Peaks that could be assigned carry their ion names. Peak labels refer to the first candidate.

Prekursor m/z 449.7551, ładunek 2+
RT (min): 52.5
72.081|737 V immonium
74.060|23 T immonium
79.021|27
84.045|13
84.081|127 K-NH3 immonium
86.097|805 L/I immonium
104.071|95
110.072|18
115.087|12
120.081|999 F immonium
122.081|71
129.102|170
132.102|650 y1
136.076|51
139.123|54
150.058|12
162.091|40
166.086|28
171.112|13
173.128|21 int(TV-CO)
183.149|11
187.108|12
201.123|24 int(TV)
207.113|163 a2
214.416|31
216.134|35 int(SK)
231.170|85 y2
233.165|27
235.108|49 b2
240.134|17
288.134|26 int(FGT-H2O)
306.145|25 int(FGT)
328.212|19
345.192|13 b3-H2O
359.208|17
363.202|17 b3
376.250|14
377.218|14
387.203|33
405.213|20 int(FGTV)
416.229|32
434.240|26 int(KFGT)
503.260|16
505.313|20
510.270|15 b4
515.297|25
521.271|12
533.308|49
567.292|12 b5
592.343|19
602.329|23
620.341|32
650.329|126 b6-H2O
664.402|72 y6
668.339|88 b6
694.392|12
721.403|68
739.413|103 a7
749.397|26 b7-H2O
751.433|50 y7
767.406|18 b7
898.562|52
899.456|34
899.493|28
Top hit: FSKFGTVL
Match confidence: almost certain, 99%
Close rivals: nothing close
Formula: C44H67N9O11
Monoisotopic mass: 897.4960 Da
Bond coverage: 7 of 7
Neutral mass: 897.496 Da
Residues the ladder does not order: none

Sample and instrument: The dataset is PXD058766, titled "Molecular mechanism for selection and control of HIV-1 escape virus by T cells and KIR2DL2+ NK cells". The study covers Homo sapiens and Human immunodeficiency virus 1. Sample conditions: strain: CD4.221-C*12:02; material: B lymphoblastoid cells; treatment: HIV-1 NL4-3 PolV472A infection; genotype: virus Pol V472A mutant; time: 3 days post infection; extract: HLA class I peptides (W6/32 immunoprecipitation); fraction: odd fraction pool. Protease digestion: not performed. Note that the instrument was Q Exactive HF.